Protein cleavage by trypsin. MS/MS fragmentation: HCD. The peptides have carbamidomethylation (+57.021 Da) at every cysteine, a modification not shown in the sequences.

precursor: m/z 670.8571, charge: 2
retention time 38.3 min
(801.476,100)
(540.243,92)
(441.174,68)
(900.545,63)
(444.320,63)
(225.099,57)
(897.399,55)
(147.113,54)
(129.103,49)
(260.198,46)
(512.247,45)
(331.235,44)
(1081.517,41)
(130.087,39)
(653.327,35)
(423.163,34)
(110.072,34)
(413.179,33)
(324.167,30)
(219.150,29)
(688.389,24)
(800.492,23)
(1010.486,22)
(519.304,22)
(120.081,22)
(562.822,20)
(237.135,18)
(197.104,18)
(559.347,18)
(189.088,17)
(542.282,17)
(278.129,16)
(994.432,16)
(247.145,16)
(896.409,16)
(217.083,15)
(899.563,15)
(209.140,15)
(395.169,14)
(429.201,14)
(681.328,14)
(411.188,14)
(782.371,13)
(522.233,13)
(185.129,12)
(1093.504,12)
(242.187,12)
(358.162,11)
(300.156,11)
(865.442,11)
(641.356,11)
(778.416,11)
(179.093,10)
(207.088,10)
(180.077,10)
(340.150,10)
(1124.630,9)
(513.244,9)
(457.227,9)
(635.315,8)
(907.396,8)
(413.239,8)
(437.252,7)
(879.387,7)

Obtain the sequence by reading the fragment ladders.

Neutral mass 1339.700 Da (precursor m/z 670.8571, 2+).

Here is the y series, read from the C-terminus and starting from water plus a proton (19.018):
y1 147.113: +128.095 = K
y2 260.198: +113.085 = L/I
y3 331.235: +71.037 = A
y4 444.320: +113.085 = L/I
y5 559.347: +115.027 = D
y6 688.389: +129.042 = possibly E
y7 801.476: +113.087 = L/I
y8 900.545: +99.069 = V
y10 1124.630: +224.085 = a gap consistent with H + S
Last y ion to MH+: 216.08 = a gap consistent with D + T, or E + S

b series from the N-terminal end, starting value H+ (1.007):
b2 217.083: +216.076 = a gap consistent with D + T, or E + S
b4 441.174: +224.091 = a gap consistent with H + S
b5 540.243: +99.069 = V
b6 653.327: +113.084 = L/I
b7 782.371: +129.044 = possibly E
b8 897.399: +115.028 = D
b9 1010.486: +113.087 = L/I
b10 1081.517: +71.031 = A
Last b -> MH+ - H2O (whole peptide): 241.18 = a gap consistent with K + L/I

These singly charged ions give only part of the sequence: [216.076][224.091]VL[129.044]DLALK. L = Leu or Ile.

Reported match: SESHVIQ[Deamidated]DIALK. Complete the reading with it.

216.076 = SE (calculated 216.075)
224.091 = SH (calculated 224.091)
129.044 = Q[Deamidated] (calculated 129.043)
Peptide mass: 1339.698 Da (calculated).

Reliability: 99%
Annotated peaks:
801.48  y7
540.24  b5
441.17  b4
900.55  y8
444.32  y4
225.10  int SH
897.40  b8
147.11  y1
129.10  y1-H2O
260.20  y2
512.25  a5
331.24  y3
1081.52  b10
130.09  y1-NH3
653.33  b6
423.16  b4-H2O
110.07  imm. H
413.18  a4
324.17  int SHV
688.39  y6
1010.49  b9
519.30  y9++
562.82  y10++
237.14  int HV
197.10  int SH-CO
559.35  y5
189.09  a2
217.08  b2
209.14  int HV-CO
429.20  int Q[Deamidated]DIA
782.37  b7
522.23  b5-H2O
185.13  int IA
242.19  y2-H2O
358.16  int IQ[Deamidated]D
300.16  int DIA
207.09  int SH-H2O
1124.63  y10
457.23  int VIQ[Deamidated]D
635.32  b6-H2O
413.24  int DIAL
437.25  int SHVI
879.39  b8-H2O